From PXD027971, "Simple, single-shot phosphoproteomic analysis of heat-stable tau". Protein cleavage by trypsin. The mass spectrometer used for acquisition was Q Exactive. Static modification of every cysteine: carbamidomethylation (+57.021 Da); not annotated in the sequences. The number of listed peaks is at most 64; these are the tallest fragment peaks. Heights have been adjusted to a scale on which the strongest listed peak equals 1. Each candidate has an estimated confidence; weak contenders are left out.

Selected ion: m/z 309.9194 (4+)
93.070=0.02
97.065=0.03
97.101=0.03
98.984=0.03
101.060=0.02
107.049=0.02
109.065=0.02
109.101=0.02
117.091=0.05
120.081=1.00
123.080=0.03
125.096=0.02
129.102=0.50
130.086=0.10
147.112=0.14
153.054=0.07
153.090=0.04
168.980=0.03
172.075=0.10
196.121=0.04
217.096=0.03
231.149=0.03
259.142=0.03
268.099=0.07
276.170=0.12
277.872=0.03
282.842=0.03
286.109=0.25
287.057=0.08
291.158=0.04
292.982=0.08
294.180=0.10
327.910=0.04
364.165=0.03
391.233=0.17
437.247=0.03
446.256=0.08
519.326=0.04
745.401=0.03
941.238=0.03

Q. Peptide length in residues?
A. Its length is 9 residues.

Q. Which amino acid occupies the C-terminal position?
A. K = lysine.

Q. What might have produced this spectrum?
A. KFS(+79.97)FKKPFK
Certainty: 0.99
Other candidates: none

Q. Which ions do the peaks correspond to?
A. 120.081 = imm. F, 129.102 = y1-H2O, 130.086 = y1-NH3, 147.112 = y1, 196.121 = y3++, 259.142 = b2-NH3, 276.170 = b2, 294.180 = y2, 391.233 = y3, 519.326 = y4

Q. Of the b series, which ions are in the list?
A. b2.